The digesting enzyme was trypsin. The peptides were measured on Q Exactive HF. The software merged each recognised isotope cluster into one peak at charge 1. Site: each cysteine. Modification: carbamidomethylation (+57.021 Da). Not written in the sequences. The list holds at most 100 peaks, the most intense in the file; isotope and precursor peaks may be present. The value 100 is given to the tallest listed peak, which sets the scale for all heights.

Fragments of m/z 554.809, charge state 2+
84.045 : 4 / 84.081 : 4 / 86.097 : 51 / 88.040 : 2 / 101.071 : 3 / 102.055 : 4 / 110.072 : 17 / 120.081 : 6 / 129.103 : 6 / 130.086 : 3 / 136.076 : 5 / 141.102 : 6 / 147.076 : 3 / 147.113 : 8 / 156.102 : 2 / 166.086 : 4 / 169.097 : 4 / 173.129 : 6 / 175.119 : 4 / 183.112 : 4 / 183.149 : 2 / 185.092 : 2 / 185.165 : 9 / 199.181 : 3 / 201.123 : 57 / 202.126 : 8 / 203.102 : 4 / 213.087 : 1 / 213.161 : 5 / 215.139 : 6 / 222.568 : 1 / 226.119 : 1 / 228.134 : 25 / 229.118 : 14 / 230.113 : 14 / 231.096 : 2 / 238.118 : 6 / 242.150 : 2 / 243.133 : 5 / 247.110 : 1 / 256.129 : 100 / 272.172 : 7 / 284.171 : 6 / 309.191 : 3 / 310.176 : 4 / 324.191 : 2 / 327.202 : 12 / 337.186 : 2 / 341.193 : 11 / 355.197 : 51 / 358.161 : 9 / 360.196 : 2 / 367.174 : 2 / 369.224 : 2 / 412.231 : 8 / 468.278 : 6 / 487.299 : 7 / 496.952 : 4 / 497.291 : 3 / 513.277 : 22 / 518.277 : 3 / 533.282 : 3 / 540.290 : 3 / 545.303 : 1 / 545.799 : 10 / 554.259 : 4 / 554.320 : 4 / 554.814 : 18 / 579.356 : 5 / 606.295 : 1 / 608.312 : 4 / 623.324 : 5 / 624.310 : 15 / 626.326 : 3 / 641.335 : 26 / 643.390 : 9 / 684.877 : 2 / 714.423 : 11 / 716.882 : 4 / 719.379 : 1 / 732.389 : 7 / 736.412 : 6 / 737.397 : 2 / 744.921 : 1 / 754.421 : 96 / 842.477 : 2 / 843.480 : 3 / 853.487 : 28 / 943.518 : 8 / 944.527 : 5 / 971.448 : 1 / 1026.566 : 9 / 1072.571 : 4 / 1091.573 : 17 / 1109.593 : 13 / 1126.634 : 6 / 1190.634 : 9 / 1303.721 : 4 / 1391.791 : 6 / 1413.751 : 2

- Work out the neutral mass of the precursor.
  1107.603 Da, found by subtracting 1.00728 from the m/z and multiplying the difference by 2.

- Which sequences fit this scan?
  [Formyl]-NLVLQTAGHK (85%)

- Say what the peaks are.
  84.045 → Q-NH3 immonium
84.081 → K-NH3 immonium
86.097 → L/I immonium
101.071 → Q immonium
110.072 → H immonium
129.103 → y1-H2O
130.086 → y1-NH3
147.113 → y1
185.165 → internal-LV-CO
213.161 → internal-LV
228.134 → a2
230.113 → internal-QT
238.118 → b2-H2O
242.150 → internal-LQ
256.129 → b2
284.171 → y2
327.202 → a3
337.186 → b3-H2O
341.193 → y3
355.197 → b3
367.174 → internal-TAGH
412.231 → y4
468.278 → b4
513.277 → y5
545.799 → precursor-H2O++
623.324 → y6-H2O
624.310 → y6-NH3
641.335 → y6
736.412 → y7-H2O
737.397 → y7-NH3
754.421 → y7
853.487 → y8

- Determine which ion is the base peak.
  The peak at m/z 256.129 comes from b2, that is, the first 2 residues (NL), charge 1+.